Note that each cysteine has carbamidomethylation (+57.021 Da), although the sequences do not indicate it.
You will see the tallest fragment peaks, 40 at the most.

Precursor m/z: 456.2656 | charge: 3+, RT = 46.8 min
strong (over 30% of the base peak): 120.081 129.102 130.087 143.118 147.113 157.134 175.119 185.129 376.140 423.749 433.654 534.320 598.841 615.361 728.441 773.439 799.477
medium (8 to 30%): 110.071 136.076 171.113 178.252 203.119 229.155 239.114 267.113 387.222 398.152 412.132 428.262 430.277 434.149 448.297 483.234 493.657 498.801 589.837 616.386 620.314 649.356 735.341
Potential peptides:
- GLEAGAEVVLRPR | 0.90
Mods: none
Elemental formula: C59H103N19O18
Monoisotopic mass: 1365.7728 Da
Mass error: +1.6 ppm
Explained intensity: 21%
Bond coverage: 4 of 12
Observed mass: 1365.775 Da
Marked peaks:
mz,ion
175.119,y1
498.801,y9^2
534.320,y10^2
598.841,y11^2
171.113,b2
589.837,y11-H2O^2
143.118,a2
Probable co-eluting peptide: LALGQLAAR (2+, m/z 456.79): b2 185.129, y4 430.277, y6 615.361, y7 728.441, y8 799.477

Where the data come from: Derived from Moorella thermoacetica ATCC 39073. Recorded for this sample: strain: ATCC 39073. Proteins were subjected to digestion with trypsin. Fragmentation by HCD; spectra measured on Orbitrap Fusion Lumos.